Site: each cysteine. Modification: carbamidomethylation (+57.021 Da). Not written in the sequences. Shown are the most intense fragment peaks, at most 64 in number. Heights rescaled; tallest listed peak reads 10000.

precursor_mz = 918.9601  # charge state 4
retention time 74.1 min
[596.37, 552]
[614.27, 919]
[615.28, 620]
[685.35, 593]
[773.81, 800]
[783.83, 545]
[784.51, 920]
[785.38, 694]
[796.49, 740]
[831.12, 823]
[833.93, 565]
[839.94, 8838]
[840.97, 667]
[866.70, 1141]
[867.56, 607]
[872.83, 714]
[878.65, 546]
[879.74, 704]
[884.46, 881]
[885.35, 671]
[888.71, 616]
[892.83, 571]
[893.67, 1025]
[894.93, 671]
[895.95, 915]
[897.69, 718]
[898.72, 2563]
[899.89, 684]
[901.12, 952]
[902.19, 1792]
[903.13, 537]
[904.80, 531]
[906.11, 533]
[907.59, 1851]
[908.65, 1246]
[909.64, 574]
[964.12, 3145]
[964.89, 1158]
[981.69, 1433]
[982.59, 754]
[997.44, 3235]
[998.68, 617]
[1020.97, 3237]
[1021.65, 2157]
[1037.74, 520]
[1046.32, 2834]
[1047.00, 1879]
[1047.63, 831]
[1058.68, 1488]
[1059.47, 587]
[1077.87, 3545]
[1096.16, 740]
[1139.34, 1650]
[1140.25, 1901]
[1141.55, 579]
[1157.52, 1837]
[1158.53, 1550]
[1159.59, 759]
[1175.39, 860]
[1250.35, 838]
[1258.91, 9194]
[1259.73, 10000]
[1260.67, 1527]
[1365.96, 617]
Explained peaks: 596.37 = b7-H2O; 614.27 = b7; 685.35 = b8; 784.51 = b9; 831.12 = y13^2; 866.70 = y14^2 or y23-H2O^3; 964.12 = y25^3; 981.69 = y16^2; 1020.97 = y27^3; 1046.32 = y17^2; 1058.68 = b11 or y28^3; 1139.34 = y19^2; 1157.52 = b12; 1258.91 = y22^2
Assignment: SAGDLGIAVCNVPAASVEETADSTLCHILNLYRR (0.90)
Mods: only the fixed ones | Precursor error: +2.1 ppm | Bond coverage: 8 of 33 | From protein: C-terminal-binding protein 1 (Ctbp1, O88712) | Protein's organism: Mus musculus | Order taken from the database: S1-I7, C10-V12, P13-A15, S16-V17, E19-A21, D22-R34

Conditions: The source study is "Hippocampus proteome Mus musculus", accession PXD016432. The sample is from Mus musculus. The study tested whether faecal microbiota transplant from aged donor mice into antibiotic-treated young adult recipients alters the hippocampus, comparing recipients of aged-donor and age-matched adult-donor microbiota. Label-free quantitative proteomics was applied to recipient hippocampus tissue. Proteins were subjected to digestion with trypsin. Fragmentation: CID; instrument: Orbitrap Fusion ETD. Fragment m/z values are accurate only to about 0.5.